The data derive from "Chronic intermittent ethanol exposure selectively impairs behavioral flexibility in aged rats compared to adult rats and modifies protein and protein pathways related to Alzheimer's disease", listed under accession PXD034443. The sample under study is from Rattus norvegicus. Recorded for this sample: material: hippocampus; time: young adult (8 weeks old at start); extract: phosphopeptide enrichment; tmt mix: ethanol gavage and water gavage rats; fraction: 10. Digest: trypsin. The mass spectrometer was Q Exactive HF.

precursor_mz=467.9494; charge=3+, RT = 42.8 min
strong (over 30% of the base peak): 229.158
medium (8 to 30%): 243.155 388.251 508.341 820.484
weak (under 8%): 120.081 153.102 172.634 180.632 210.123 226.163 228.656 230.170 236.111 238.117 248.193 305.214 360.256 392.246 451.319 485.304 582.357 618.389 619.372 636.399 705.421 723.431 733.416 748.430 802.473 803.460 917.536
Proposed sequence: [TMTpro]-T[Dehydrated]PPPSQGK[TMTpro]
Assignment confidence: 0.90
Precursor mass error: -0.7 ppm
Share of listed intensity explained: 34%
Cleavages seen: 7 of 7
Protein: Myelin basic protein (Mbp, P02688)
Location: 122-129
Taxon: Rattus norvegicus
Annotated peaks: 508.34 y2, 388.25 b1, 820.48 y5, 723.43 y4, 360.26 a1, 451.32 y1, 305.21 intact tag, 917.54 y6, 636.40 y3, 619.37 y3-NH3, 485.30 b2, 618.39 y3-H2O, 748.43 b5-H2O, 802.47 y5-H2O, 582.36 b3, 803.46 y5-NH3, 705.42 y4-H2O, 226.16 y1(2+)